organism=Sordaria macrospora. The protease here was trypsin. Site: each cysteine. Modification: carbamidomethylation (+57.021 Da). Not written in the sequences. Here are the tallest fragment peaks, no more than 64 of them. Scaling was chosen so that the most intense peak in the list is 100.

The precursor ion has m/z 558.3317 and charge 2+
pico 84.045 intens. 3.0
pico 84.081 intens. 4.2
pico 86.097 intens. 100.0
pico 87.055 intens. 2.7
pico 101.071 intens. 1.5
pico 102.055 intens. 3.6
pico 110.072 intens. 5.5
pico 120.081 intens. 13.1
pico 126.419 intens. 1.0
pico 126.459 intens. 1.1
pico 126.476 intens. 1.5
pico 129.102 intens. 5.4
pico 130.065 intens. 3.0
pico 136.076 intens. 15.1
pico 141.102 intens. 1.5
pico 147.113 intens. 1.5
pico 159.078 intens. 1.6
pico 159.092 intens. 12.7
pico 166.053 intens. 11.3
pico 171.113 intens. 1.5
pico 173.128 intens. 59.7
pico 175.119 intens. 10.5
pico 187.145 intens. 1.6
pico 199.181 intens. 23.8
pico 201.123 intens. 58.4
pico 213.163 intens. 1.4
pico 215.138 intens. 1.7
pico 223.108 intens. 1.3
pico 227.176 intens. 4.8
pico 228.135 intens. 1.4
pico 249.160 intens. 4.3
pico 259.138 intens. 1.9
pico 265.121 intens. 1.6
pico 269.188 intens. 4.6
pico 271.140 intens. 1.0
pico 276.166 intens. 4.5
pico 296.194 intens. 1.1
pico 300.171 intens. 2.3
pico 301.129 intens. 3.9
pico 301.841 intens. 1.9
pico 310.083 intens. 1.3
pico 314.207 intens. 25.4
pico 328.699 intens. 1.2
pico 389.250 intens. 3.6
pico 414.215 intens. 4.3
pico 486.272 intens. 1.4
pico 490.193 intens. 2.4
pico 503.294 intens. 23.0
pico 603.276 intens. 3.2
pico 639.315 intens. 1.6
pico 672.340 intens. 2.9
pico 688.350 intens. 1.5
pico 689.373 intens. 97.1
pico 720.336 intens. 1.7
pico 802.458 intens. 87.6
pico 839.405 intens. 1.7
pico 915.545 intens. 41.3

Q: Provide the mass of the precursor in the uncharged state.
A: By the relation M = (m/z − 1.00728) × 2, M is 1114.649 Da.

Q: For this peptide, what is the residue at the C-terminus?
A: R, that is, arginine.

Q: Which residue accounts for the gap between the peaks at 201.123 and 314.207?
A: Peak-to-peak difference 113.084; matches leucine or isoleucine (L/I), residue mass 113.084.

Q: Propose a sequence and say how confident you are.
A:
1. SLIIWNLTR (0.99)

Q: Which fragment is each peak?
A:
86.10 imm(L/I)
689.37 y5
802.46 y6
173.13 a2
201.12 b2
915.55 y7
314.21 b3
199.18 LI-CO internal
503.29 y4
159.09 imm(W)
175.12 y1
227.18 LI internal
276.17 y2
414.22 IWN internal
301.13 WN internal
389.25 y3
87.06 imm(N)
300.17 IW internal
259.14 y2-NH3
215.14 LT internal
187.15 LT-CO internal
228.14 NL internal
486.27 y4-NH3
296.19 b3-H2O

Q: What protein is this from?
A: Guanine nucleotide-binding protein subunit beta-like protein (SMACR_07639, A0A8S9A073), residues 39 to 47.

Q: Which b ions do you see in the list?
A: b2 and b3.

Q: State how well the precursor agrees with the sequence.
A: Compared with the calculated m/z (558.3322), the error amounts to -0.9 ppm.

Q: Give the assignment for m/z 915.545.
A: The signal at m/z 915.545 corresponds to y7, namely the last 7 residues (IIWNLTR), charge 1+.